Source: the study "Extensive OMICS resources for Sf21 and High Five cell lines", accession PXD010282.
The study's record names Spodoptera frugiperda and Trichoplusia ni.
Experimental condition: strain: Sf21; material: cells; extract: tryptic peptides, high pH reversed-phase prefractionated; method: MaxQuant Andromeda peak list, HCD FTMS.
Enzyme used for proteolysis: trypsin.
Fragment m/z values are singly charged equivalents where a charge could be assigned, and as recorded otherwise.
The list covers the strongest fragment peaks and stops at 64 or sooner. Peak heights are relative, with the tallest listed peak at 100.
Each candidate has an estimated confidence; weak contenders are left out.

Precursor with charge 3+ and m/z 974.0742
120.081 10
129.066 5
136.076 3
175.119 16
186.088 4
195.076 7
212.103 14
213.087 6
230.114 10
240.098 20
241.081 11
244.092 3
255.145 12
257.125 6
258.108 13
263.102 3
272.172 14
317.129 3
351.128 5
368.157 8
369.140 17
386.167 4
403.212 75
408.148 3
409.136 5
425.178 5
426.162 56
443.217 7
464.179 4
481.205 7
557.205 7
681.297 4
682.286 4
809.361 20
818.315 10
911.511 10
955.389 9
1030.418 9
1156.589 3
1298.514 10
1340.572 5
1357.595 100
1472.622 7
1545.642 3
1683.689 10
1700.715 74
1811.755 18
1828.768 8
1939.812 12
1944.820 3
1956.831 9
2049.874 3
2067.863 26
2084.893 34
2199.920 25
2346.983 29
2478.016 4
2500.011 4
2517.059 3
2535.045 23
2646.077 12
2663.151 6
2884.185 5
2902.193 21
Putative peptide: QEQGMFDQQQPMDGGYRDQYDMPR
Confidence: 0.99
PTMs: none
Monoisotopic mass: 2919.2011 Da
Mass error: -0.1 ppm
Cleavages seen: 16 of 23
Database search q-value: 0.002
Fragment annotation:
120.081 10 imm F
129.066 5 none
136.076 3 imm Y
175.119 16 y1+
186.088 4 internal QG
195.076 7 none
212.103 14 none
213.087 6 none
230.114 10 a2+
240.098 20 b2-H2O+
241.081 11 b2-NH3+
244.092 3 internal DQ
255.145 12 y2-NH3+
257.125 6 internal QQ
258.108 13 b2+
263.102 3 internal FD
272.172 14 y2+
317.129 3 internal QGM
351.128 5 none
368.157 8 b3-H2O+
369.140 17 b3-NH3+
386.167 4 b3+
403.212 75 y3+
408.148 3 none
409.136 5 none
425.178 5 b4-H2O+
426.162 56 b4-NH3+
443.217 7 none
464.179 4 none
481.205 7 none
557.205 7 b5-NH3+
681.297 4 y5+
682.286 4 none
809.361 20 y6+
818.315 10 b7-H2O+
911.511 10 none
955.389 9 none
1030.418 9 none
1156.589 3 none
1298.514 10 none
1340.572 5 y11-NH3+
1357.595 100 y11+
1472.622 7 y12+
1545.642 3 none
1683.689 10 y14-NH3+
1700.715 74 y14+
1811.755 18 y15-NH3+
1828.768 8 y15+
1939.812 12 y16-NH3+
1944.820 3 none
1956.831 9 y16+
2049.874 3 none
2067.863 26 y17-NH3+
2084.893 34 y17+
2199.920 25 y18+
2346.983 29 y19+
2478.016 4 y20+
2500.011 4 b21-H2O+
2517.059 3 y21-H2O+
2535.045 23 y21+
2646.077 12 y22-NH3+
2663.151 6 none
2884.185 5 none
2902.193 21 none